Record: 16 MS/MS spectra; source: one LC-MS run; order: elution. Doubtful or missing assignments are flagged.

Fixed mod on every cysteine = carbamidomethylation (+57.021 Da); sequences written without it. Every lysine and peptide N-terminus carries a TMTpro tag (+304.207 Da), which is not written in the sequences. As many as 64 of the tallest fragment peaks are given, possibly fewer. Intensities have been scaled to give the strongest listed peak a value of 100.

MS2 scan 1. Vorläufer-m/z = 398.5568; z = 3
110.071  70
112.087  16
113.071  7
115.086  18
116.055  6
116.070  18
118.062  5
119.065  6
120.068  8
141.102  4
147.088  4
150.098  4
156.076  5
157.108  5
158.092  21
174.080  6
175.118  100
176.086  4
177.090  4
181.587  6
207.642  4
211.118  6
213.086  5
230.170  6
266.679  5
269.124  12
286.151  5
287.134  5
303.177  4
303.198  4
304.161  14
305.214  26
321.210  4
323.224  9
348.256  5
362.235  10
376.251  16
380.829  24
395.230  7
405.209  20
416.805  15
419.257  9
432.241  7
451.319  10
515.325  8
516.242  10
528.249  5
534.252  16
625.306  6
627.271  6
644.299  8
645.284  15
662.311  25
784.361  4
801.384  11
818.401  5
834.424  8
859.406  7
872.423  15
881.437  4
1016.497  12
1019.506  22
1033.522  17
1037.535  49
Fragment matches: 175.118 (y1); 304.161 (y2); 405.209 (y3); 534.252 (y4); 662.311 (y5); 376.251 (b1); 266.679 (b2(2+)); 395.230 (b4(2+)); 157.108 (y1-H2O); 158.092 (y1-NH3); 286.151 (y2-H2O); 287.134 (y2-NH3); 516.242 (y4-H2O); 644.299 (y5-H2O); 645.284 (y5-NH3); 801.384 (y6-NH3); 515.325 (b2-NH3); 348.256 (a1); 112.087 (R-NH3 immonium); 305.214 (intact tag)
Proposed peptides:
1. ARQETER, high
Mass error: +0.1 ppm
From protein: Nuclear migration protein nudC (Nudc, O35685)
Taxon: Mus musculus

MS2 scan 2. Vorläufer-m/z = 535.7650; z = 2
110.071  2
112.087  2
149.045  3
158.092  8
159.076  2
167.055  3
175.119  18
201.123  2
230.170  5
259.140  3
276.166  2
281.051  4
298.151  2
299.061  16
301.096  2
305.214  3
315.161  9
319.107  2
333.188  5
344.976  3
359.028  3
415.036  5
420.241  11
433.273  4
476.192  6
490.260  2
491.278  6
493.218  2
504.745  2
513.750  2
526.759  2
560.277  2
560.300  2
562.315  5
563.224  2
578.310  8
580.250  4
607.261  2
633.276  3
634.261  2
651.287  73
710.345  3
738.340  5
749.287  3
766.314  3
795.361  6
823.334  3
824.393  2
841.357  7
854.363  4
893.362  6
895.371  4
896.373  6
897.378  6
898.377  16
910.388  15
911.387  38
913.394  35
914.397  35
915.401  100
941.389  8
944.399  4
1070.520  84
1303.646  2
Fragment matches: -
Proposed peptides: unknown

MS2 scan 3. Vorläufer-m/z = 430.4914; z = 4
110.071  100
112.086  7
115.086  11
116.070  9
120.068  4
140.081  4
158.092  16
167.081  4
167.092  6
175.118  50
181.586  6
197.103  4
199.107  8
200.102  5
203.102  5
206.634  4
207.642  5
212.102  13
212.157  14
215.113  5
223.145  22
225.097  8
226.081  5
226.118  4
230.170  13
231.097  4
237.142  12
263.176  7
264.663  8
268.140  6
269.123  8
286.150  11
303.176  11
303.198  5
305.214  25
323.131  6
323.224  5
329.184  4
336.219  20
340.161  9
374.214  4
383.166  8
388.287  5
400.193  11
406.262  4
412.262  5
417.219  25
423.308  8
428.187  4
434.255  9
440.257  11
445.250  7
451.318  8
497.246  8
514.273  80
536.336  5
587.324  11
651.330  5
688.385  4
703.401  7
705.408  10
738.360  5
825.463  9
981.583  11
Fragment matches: 175.118 (y1); 303.176 (y2); 417.219 (y3); 514.273 (y4); 651.330 (y5); 738.360 (y6); 434.255 (b1); 981.583 (b3); 158.092 (y1-NH3); 286.150 (y2-NH3); 400.193 (y3-NH3); 497.246 (y4-NH3); 406.262 (a1); 197.103 (int SH-CO); 212.102 (int PN); 225.097 (int SH); 340.161 (int PNQ); 110.071 (H immonium); 112.086 (R-NH3 immonium); 305.214 (intact tag)
Proposed peptides:
1. EKDSHPNQR, high
Mass error: +0.5 ppm
From protein: Guanine nucleotide exchange factor subunit RIC1 (Ric1, Q69ZJ7)
Taxon: Mus musculus

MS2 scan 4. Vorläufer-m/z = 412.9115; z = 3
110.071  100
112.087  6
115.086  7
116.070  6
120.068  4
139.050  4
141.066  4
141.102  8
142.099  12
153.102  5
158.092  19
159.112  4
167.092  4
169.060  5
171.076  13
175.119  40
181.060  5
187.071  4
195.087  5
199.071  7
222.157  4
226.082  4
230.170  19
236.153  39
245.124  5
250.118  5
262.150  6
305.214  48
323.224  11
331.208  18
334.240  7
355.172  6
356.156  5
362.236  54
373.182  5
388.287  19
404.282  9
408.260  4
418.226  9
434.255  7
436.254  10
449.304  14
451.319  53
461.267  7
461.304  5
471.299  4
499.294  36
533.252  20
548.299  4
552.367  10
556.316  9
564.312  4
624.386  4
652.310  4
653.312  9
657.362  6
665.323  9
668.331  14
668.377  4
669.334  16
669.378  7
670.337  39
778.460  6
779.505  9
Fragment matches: -
Proposed peptides: no confident match

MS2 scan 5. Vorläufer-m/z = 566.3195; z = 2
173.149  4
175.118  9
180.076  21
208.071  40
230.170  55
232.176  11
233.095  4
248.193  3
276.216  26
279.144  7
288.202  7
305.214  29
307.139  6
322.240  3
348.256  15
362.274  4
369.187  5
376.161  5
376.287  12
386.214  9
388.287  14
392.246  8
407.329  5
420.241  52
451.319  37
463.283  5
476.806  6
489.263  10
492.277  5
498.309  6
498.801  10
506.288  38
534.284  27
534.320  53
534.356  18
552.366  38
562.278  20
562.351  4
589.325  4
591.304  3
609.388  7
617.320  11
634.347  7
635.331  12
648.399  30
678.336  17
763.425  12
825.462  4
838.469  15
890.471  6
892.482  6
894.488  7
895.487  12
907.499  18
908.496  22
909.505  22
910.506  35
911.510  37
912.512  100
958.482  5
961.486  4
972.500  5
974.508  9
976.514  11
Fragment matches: -
Proposed peptides: unassigned

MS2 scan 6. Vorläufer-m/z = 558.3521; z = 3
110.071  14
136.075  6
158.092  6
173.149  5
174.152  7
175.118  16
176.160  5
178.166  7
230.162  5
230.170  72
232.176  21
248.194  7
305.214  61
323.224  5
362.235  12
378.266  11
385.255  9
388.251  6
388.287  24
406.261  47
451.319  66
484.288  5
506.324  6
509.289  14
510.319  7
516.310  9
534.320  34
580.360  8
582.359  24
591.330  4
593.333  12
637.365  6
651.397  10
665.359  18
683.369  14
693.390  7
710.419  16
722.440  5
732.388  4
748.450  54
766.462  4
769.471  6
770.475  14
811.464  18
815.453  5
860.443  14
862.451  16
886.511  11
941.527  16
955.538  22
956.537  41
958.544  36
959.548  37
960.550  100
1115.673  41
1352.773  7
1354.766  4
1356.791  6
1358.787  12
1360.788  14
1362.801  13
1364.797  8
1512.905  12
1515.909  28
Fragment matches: 451.319 (y1); 580.360 (y2); 651.397 (y3); 748.450 (y4); 406.261 (b1); 378.266 (a1); 305.214 (intact tag)
Proposed peptides:
1. TSKPAEK, fairly high
Mass error: +0.2 ppm
From protein: Ubiquitin carboxyl-terminal hydrolase 16 (Usp16, Q99LG0)
Taxon: Mus musculus

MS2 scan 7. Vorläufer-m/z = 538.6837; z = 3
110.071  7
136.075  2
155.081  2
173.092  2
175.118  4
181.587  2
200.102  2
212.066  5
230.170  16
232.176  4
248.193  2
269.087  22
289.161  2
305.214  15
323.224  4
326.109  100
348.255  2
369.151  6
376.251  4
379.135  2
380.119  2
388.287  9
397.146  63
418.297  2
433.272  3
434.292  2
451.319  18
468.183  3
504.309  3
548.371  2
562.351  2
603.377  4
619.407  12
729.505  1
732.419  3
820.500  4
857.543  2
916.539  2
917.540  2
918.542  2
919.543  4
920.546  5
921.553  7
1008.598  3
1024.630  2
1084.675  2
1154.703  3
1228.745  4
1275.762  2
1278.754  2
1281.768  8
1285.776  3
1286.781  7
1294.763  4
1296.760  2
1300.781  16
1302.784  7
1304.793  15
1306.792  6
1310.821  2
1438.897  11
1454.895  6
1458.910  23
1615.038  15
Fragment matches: -
Proposed peptides: no peptide assigned

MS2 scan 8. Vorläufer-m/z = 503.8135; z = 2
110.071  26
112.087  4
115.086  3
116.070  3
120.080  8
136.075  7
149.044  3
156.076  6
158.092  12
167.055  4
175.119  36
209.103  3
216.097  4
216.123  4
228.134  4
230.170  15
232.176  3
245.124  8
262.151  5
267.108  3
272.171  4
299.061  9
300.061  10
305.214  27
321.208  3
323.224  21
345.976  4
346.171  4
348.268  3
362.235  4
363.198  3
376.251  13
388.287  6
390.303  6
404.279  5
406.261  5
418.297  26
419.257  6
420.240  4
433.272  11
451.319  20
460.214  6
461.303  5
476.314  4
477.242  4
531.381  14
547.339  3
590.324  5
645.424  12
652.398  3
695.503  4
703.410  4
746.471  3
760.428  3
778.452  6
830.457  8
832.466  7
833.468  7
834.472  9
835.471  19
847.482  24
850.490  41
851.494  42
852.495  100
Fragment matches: -
Proposed peptides: no reliable match

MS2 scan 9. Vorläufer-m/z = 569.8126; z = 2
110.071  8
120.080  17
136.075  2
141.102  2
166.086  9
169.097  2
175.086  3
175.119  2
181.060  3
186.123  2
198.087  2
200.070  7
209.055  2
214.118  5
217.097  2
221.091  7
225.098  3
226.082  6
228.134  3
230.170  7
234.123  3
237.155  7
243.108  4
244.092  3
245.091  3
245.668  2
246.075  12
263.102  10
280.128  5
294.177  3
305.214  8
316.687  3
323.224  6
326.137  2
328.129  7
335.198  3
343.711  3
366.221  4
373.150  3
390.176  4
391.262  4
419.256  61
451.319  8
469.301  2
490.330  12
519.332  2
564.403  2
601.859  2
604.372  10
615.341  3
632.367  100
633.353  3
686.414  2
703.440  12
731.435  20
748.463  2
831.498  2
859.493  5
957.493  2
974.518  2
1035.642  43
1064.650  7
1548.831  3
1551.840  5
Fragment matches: -
Proposed peptides: not identified

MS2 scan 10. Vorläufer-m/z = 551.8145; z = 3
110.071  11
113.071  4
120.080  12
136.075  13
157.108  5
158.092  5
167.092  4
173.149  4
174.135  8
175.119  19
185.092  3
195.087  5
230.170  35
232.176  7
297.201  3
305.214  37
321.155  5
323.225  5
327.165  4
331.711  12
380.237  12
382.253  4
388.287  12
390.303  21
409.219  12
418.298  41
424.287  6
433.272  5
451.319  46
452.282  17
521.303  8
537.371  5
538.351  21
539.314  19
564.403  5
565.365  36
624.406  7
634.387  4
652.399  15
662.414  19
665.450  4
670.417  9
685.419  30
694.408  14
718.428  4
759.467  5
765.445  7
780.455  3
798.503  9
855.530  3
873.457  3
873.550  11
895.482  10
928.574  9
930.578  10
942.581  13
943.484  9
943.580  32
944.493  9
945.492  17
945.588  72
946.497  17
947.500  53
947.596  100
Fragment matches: -
Proposed peptides: no confident match

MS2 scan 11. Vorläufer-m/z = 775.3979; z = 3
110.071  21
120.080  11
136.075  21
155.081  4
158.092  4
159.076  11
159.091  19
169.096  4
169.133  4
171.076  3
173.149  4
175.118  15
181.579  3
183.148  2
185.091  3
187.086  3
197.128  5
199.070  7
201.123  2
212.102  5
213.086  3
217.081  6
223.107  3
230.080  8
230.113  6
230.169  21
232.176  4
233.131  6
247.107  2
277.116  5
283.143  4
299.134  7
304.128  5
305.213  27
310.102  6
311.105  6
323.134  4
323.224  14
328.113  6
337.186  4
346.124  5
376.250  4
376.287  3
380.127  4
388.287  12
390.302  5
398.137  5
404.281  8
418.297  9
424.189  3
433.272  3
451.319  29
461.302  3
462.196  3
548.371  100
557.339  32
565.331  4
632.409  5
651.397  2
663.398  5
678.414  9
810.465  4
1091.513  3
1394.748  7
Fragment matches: -
Proposed peptides: none found

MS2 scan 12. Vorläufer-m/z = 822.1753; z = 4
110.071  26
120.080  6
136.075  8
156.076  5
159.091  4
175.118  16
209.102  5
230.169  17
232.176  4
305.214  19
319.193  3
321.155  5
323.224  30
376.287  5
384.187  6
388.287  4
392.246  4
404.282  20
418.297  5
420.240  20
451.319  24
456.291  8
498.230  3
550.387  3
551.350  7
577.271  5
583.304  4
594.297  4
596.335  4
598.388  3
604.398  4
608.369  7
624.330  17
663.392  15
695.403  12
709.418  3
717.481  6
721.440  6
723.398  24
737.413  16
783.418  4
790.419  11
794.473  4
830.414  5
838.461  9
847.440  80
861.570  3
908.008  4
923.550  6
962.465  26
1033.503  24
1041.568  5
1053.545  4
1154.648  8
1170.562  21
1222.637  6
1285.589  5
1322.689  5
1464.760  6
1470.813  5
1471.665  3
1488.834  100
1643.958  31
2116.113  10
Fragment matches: -
Proposed peptides: no reliable match

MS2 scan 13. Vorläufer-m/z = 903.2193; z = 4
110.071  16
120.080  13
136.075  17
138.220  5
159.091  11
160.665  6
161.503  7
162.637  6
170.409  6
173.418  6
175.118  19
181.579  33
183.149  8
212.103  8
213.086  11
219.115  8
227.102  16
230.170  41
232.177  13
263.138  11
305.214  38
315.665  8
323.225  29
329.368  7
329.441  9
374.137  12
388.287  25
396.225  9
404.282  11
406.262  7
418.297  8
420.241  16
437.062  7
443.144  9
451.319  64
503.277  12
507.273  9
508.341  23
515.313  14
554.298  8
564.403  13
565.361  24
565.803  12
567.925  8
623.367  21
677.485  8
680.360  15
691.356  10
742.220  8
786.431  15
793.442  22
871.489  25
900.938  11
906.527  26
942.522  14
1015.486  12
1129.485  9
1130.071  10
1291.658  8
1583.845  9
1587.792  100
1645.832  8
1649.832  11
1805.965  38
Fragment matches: -
Proposed peptides: unknown

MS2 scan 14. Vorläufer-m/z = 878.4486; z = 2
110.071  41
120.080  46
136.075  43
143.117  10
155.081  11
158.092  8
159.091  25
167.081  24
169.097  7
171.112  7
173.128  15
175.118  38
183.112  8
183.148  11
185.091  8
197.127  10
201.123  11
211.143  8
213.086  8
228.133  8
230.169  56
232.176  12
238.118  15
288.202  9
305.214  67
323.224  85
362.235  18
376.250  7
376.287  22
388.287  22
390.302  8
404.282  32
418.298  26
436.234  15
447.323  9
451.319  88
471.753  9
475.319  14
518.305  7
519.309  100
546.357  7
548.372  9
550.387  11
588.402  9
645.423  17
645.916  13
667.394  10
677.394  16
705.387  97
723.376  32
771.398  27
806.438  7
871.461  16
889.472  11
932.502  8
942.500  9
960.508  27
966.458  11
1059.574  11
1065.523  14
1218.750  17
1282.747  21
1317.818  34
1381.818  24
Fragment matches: -
Proposed peptides: unidentified

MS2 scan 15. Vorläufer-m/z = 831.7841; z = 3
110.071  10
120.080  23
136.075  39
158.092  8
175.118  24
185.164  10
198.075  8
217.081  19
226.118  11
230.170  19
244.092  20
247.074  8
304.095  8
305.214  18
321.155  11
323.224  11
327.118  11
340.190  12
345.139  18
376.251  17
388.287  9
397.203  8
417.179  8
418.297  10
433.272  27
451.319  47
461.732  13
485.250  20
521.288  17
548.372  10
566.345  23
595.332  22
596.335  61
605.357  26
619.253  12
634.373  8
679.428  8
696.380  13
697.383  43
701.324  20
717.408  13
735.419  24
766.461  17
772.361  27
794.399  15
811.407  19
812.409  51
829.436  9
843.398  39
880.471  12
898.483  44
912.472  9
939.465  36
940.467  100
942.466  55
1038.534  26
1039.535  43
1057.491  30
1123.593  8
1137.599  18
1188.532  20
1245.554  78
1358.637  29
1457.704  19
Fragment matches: -
Proposed peptides: no confident match
A peptide near this m/z would explain some peaks: AGYTDQVVIGMDVAASEFYR, charge 3, m/z 832.75; its peaks: 175.118 (y1); 433.272 (b2); 485.250 (y3); 596.335 (b3); 697.383 (b4); 701.324 (y5); 772.361 (y6); 812.409 (b5); 843.398 (y7); 940.467 (b6); 942.466 (y8); 1039.535 (b7); 1057.491 (y9); 1188.532 (y10); 1245.554 (y11); 1358.637 (y12); 1457.704 (y13)

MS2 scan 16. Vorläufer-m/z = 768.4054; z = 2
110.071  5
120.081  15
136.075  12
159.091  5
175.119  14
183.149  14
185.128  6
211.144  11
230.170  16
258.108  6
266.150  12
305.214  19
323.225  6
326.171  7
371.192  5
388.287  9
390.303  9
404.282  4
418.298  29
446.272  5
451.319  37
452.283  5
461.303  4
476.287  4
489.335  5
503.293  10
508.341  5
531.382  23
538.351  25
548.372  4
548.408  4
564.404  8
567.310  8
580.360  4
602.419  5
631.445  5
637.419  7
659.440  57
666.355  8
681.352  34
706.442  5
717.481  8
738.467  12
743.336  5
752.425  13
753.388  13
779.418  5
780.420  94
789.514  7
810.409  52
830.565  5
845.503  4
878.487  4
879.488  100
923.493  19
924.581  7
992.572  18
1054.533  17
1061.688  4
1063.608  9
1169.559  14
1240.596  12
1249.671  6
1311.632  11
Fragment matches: -
Proposed peptides: unassigned
A peptide near this m/z would explain some peaks: FDGGVVIAADMLGSYGSLAR, charge 3, m/z 768.41; its peaks: 175.119 (y1); 446.272 (y4); 503.293 (y5); 567.310 (b2); 666.355 (y6); 681.352 (b4); 753.388 (y7); 780.420 (b5); 810.409 (y8); 879.488 (b6); 923.493 (y9); 992.572 (b7); 1054.533 (y10); 1063.608 (b8); 1169.559 (y11); 1240.596 (y12); 1249.671 (b10); 1311.632 (y13)

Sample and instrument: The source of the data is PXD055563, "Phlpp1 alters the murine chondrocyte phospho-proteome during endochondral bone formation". The sample material stems from Mus musculus. Sample details: material: chondrocytes; extract: total protein (unenriched); fraction: 12. Digest: trypsin. Run on Orbitrap Fusion Lumos.